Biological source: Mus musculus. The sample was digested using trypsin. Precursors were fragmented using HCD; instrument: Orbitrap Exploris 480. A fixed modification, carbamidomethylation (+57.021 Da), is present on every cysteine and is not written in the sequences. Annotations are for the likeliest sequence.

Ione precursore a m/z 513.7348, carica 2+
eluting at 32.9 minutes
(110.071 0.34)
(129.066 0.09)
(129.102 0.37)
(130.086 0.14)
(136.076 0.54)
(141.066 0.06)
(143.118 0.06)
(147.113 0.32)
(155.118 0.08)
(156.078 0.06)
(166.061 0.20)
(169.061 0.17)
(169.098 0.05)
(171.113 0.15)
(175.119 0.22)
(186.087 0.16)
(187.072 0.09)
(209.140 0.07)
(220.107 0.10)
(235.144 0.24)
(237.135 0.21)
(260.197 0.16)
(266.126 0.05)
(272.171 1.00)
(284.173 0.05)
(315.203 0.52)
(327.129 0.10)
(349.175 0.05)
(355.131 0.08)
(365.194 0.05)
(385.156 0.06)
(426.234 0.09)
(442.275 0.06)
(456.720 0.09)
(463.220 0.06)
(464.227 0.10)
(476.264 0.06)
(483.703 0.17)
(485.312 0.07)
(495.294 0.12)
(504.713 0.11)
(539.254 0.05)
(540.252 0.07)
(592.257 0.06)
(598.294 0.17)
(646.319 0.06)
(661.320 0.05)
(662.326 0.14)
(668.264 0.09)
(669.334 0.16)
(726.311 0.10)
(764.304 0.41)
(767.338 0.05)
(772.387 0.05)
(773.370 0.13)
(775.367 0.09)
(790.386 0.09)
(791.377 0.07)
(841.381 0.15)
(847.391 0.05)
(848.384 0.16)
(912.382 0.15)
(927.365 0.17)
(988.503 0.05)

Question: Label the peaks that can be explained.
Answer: 175.119 -> y1+ +R; 272.171 -> y2+ +P; 598.294 -> y5+ +PND; 669.334 -> y6+ +A; 841.381 -> y8+ +GD; 186.087 -> b2+ +GQ; 767.338 -> y7-NH3+; 169.061 -> b2-NH3+; 327.129 -> internal PND

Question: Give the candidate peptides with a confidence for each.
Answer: GQGDAPNDPR, probability 0.99

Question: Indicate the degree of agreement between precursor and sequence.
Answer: Theoretical m/z 513.7336; mass error +2.3 ppm.